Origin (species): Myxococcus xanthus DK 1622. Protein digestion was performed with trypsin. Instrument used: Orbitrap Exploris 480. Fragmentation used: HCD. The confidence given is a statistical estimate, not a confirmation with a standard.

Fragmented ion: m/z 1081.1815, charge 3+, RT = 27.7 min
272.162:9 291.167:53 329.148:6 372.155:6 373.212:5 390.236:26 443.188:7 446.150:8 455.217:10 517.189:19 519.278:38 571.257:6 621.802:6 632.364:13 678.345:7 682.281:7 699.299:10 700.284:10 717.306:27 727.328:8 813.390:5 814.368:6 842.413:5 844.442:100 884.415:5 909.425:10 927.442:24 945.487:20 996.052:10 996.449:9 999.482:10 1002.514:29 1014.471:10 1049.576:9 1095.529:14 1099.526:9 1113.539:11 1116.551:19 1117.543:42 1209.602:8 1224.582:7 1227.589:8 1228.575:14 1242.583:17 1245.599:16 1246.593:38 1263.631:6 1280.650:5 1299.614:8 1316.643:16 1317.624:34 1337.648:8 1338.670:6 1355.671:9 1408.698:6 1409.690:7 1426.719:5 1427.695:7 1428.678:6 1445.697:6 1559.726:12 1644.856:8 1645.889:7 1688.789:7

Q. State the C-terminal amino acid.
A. Lysine (K).

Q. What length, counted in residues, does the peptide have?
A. Residues: 31.

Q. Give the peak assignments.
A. 291.167: y3 +SGK, 390.236: y4 +V, 519.278: y5 +E, 632.364: y6 +I, 844.442: y8 +PD, 945.487: y9 +T, 1002.514: y10 +G, 1116.551: y11 +N, 1245.599: y12 +E, 1316.643: y13 +A, 272.162: b3 +TVA, 373.212: b4 +T, 717.306: b7 +DND, 814.368: b8 +P, 927.442: b9 +I, 1014.471: b10 +S, 1113.539: b11 +V, 1242.583: b12 +E, 1355.671: b13 +L, 1426.719: b14 +A, 1099.526: y11-NH3, 1227.589: y12-H2O, 1228.575: y12-NH3, 1299.614: y13-NH3, 699.299: b7-H2O, 700.284: b7-NH3, 909.425: b9-H2O, 996.449: b10-H2O, 1095.529: b11-H2O, 1224.582: b12-H2O, 1337.648: b13-H2O, 1408.698: b14-H2O, 1409.690: b14-NH3, 329.148: internal-AQE, 372.155: internal-QEN, 443.188: internal-AQEN, 446.150: internal-TDND, 455.217: internal-PDIE

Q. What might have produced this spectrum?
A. TVATDNDPISVELAQENQAENGTPDIEVSGK
Match probability: 99%

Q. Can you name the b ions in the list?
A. b3, b4, b7, b8, b9, b10, b11, b12, b13 and b14.

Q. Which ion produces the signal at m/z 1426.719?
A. The peak at m/z 1426.719 is the ion b14, which here means the first 14 residues (TVATDNDPISVELA), charge 1+.